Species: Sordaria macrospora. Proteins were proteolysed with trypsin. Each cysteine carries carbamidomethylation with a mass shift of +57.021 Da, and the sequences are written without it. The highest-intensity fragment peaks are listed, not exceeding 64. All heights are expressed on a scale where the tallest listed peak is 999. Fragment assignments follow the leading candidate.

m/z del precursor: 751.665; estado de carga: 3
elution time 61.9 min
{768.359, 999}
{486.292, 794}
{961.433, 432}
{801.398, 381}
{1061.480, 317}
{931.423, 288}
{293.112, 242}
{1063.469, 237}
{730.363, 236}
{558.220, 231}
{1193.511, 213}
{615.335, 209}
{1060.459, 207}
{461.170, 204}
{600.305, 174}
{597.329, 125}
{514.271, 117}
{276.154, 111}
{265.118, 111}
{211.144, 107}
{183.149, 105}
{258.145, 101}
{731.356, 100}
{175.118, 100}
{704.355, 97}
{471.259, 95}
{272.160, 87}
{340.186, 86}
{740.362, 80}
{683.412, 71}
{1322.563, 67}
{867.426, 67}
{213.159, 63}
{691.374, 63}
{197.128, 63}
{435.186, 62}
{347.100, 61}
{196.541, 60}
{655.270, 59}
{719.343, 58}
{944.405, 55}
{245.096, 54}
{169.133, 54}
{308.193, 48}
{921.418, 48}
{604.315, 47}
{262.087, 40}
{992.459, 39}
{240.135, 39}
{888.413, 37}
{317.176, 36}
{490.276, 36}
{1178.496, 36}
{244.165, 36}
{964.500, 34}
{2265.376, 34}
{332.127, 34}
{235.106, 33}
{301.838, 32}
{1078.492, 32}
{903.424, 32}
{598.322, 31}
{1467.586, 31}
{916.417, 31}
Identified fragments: int PL-CO at 183.149, int PL at 211.144, b2 at 245.096, y2-H2O at 258.145, int TC at 262.087, int YE-CO at 265.118, y2 at 276.154, int YE at 293.112, b3 at 332.127, int EPL at 340.186, int CAD at 347.100, b4 at 461.170, int PPLY at 471.259, y4 at 486.292, b5 at 558.220, y5-H2O at 597.329, int PPLYE at 600.305, y5 at 615.335, b6 at 655.270, y6 at 730.363, a7 at 740.362, b7 at 768.359, y7 at 801.398, b8-CH4SO at 867.426, a8 at 903.424, b8 at 931.423, y8-NH3 at 944.405, y8 at 961.433, b9 at 1060.459, y10 at 1193.511, y11 at 1322.563
Candidate: PM[Oxidation]SEPPLYEMTCADEPLEK [98%]
PTMs: oxidation on M2; Molecular formula: C96H149N21O35S3; Monoisotopic mass: 2251.9687 Da; Bonds covered: 14 of 18; Protein: Multicopper oxidase (SMACR_03042, A0A8S8ZTW7); Location: 457-475; Precursor neutral mass: 2251.973 Da; Stretches of unproven order: P1-M2, M10-T11, P16-L17, E18-K19